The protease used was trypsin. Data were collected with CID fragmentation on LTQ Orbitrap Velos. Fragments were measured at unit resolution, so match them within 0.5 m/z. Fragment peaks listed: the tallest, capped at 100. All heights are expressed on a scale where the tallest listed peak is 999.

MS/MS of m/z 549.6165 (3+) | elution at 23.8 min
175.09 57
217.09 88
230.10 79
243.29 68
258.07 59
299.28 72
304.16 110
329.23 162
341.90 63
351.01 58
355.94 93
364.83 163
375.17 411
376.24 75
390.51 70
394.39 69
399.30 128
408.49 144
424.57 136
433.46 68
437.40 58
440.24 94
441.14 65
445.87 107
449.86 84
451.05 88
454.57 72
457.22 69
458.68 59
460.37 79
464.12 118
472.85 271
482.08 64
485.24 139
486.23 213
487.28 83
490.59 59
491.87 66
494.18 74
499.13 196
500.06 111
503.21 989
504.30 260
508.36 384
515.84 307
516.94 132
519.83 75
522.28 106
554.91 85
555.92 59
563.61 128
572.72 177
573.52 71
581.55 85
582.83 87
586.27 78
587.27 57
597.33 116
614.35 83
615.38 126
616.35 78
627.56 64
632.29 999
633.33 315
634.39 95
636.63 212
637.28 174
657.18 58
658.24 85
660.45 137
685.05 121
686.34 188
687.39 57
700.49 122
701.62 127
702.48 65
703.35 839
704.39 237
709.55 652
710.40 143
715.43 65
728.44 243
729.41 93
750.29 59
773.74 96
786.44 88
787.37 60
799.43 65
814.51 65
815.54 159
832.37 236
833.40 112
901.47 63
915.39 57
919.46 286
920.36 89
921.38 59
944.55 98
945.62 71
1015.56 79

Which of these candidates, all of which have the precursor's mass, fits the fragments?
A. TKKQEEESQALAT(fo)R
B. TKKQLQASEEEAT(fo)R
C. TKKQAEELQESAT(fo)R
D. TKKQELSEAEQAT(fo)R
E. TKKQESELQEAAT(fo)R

D.

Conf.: good
Peak labels: 175.09 [y1] | 230.10 [b2] | 304.16 [y2] | 364.83 [b6++] | 375.17 [y3] | 376.24 [y3 13C] | 399.30 [b7-H2O++] | 408.49 [b7++] | 460.37 [y8++] | 472.85 [b8++] | 485.24 [y4-H2O] | 486.23 [b4 or y4-NH3] | 503.21 [y4] | 504.30 [y4 13C] | 508.36 [b9++] | 515.84 [y13+++] | 581.55 [y10++] | 597.33 [b5-H2O] | 615.38 [b5] | 632.29 [y5] | 633.33 [y5 13C] | 686.34 [y6-NH3] | 687.39 [y6-NH3 13C] | 703.35 [y6] | 704.39 [y6 13C] | 709.55 [y12++] | 728.44 [b6] | 729.41 [b6 13C] | 773.74 [y13++] | 815.54 [b7] | 832.37 [y7] | 833.40 [y7 13C] | 919.46 [y8] | 920.36 [y8 13C] | 944.55 [b8] | 945.62 [b8 13C] | 1015.56 [b9]